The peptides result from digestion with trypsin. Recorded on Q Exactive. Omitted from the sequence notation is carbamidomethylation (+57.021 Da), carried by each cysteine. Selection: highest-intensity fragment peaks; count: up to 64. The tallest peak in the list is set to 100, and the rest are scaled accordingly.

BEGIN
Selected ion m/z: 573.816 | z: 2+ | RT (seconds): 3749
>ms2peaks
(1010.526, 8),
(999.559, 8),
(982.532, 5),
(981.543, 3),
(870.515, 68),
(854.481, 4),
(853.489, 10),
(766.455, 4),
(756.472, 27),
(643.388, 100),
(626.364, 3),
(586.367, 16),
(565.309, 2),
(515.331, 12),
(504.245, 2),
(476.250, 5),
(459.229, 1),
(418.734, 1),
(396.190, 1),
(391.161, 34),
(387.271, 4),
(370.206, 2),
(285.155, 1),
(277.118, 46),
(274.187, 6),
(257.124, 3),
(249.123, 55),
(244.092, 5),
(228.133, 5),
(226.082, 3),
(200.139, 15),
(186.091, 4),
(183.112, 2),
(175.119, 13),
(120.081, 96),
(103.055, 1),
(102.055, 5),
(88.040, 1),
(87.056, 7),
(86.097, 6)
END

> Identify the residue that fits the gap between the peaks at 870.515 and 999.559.
Observed 129.044, residue mass 129.043, matched to glutamate (E).

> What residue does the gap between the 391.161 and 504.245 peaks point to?
A gap of 113.084 fits leucine or isoleucine (L/I), residue mass 113.084.

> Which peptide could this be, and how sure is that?
- FENLGAQLVR, probability 99%

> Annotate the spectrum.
{"643.39": "y6", "120.08": "immonium F", "870.52": "y8", "249.12": "a2", "277.12": "b2", "391.16": "b3", "756.47": "y7", "586.37": "y5", "200.14": "NL-CO internal", "175.12": "y1", "515.33": "y4", "853.49": "y8-NH3", "999.56": "y9", "87.06": "immonium N", "274.19": "y2", "86.10": "immonium L/I", "982.53": "y9-NH3", "102.06": "immonium E", "244.09": "EN internal", "476.25": "a4", "228.13": "NL internal", "387.27": "y3", "226.08": "EN-H2O internal", "257.12": "GAQ internal", "626.36": "y6-NH3", "981.54": "y9-H2O", "565.31": "precursor-NH3(2+)", "504.25": "b4", "370.21": "LGAQ internal", "285.16": "NLG internal"}

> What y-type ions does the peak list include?
y1, y2, y3, y4, y5, y6, y7, y8 and y9.

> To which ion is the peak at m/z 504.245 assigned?
m/z 504.245 corresponds to b4, i.e. the first 4 residues (FENL), charge 1+.